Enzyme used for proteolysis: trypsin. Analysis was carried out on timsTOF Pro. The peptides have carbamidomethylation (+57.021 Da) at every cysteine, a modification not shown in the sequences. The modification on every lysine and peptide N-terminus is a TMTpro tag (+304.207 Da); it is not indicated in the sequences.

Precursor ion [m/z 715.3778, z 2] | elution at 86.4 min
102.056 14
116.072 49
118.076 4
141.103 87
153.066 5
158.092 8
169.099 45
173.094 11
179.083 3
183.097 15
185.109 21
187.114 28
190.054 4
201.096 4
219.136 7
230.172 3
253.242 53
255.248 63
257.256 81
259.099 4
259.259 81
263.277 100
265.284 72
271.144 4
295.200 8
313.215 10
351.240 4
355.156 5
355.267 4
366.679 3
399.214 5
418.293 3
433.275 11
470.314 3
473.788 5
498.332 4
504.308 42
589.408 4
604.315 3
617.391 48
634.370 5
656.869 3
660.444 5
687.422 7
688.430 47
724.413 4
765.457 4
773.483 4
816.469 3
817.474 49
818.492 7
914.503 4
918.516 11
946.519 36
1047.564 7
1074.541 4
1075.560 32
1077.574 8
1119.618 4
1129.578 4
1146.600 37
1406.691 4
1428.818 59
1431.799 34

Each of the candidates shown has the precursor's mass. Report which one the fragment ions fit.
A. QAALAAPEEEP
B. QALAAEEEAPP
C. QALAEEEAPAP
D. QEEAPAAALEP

C, sequence QALAEEEAPAP. Matched fragment ions of the b and y series: 4 for A, 6 for B, 9 for C and 2 for D.

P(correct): 99%
Assignments: {"116.072": "y1", "433.275": "b1", "504.308": "b2", "617.391": "b3", "688.430": "b4", "817.474": "b5", "946.519": "b6", "1075.560": "b7", "1146.600": "b8", "169.099": "y2-H2O", "1129.578": "b8-NH3", "589.408": "a3", "918.516": "a6", "1047.564": "a7", "102.056": "immonium E"}